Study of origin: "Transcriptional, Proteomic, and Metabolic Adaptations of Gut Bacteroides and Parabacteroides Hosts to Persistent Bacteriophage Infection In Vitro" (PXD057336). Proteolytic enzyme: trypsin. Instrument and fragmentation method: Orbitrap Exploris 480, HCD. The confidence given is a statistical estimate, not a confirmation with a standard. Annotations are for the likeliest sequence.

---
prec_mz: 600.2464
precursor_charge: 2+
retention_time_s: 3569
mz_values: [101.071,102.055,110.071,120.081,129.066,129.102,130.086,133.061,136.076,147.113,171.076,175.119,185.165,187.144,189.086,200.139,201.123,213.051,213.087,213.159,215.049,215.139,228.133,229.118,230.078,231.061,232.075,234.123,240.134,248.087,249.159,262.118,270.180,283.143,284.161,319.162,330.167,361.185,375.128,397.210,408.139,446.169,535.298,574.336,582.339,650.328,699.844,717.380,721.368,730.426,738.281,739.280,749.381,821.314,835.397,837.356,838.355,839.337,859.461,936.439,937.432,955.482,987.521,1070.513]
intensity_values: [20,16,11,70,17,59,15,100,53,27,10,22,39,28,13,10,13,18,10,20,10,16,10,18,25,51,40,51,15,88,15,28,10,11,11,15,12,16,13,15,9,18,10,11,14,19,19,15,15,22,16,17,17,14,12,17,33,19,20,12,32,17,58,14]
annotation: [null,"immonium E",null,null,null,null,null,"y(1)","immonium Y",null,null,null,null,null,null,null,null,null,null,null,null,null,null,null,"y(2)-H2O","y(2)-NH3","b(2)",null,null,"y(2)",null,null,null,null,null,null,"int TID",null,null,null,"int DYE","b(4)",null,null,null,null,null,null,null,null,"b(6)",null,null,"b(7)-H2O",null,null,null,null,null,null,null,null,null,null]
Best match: AC(+57.02)VDYETIDN - near certain
Precursor mass error: -2.5 ppm; Share of listed intensity explained: 30%; Bond coverage: 5 of 9; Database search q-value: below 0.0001; Neutral mass: 1198.478 Da